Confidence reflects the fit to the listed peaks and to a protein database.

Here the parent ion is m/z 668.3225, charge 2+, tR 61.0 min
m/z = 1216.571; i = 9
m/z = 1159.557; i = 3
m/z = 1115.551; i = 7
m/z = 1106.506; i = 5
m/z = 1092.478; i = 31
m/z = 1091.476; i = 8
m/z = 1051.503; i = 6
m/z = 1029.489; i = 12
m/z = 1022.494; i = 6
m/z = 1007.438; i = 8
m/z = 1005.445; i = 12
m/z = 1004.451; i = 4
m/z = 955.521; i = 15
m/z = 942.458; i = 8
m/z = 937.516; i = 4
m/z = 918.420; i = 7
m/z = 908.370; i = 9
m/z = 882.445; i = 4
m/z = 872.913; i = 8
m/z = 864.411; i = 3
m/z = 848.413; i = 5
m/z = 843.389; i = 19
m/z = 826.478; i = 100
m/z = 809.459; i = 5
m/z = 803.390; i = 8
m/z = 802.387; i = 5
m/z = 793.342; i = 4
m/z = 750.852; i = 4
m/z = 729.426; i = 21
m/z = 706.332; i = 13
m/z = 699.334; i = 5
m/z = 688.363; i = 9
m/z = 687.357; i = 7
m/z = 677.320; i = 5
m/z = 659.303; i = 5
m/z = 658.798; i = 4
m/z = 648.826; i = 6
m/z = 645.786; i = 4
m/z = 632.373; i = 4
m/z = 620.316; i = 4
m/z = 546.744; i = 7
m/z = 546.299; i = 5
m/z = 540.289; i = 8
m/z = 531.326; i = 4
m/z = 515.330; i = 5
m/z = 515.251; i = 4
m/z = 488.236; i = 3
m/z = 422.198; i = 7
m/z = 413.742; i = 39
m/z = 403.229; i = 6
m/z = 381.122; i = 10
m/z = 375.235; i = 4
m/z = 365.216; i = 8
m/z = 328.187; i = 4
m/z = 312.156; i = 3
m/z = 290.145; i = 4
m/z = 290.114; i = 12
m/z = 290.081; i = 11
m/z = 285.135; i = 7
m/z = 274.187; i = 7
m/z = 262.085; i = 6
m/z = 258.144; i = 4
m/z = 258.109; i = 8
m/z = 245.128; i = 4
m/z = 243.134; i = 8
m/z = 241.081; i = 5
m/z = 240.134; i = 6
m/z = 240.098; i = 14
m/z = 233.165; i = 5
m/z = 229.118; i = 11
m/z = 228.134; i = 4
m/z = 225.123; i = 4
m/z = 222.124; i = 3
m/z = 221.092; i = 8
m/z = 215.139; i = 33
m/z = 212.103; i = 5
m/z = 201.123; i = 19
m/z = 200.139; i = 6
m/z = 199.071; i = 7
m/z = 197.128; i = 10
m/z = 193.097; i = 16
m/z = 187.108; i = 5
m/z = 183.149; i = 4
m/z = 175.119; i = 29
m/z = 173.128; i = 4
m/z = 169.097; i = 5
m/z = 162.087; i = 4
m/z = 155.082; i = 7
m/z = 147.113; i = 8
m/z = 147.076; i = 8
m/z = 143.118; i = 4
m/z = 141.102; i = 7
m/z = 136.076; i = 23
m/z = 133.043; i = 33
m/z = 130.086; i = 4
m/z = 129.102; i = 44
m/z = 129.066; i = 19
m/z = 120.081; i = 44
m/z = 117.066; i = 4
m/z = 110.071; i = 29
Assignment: GYC(+57.02)EPPTGVSLR - confident, 99%
Elemental formula: C57H90N16O19S
Mass error: +1.2 ppm
Explained intensity: 33%
Cleavages seen: 8 of 11
Protein: Cytochrome c1, heme protein, mitochondrial (CYC1, P00125)
Measured neutral mass: 1334.630 Da
Residues the ladder does not order: G1-Y2, G8-V9, S10-L11
Fragment ions:
| m/z | ion |
|---|---|
| 133.04 | immonium C(cam) |
| 136.08 | immonium Y |
| 175.12 | y1 |
| 193.10 | a2 |
| 221.09 | b2 |
| 240.13 | int TGV-18 |
| 258.14 | int TGV |
| 365.22 | y7^2 |
| 375.24 | y3 |
| 381.12 | b3 |
| 413.74 | y8^2 |
| 531.33 | y5 |
| 632.37 | y6 |
| 729.43 | y7 |
| 809.46 | y8-17 |
| 826.48 | y8 |
| 937.52 | y9-18 |
| 955.52 | y9 |
| 1115.55 | y10 |

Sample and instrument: The sample was obtained from Bos taurus. Protein cleavage by trypsin. Fragment spectra were generated by HCD and measured on Orbitrap Exploris 480.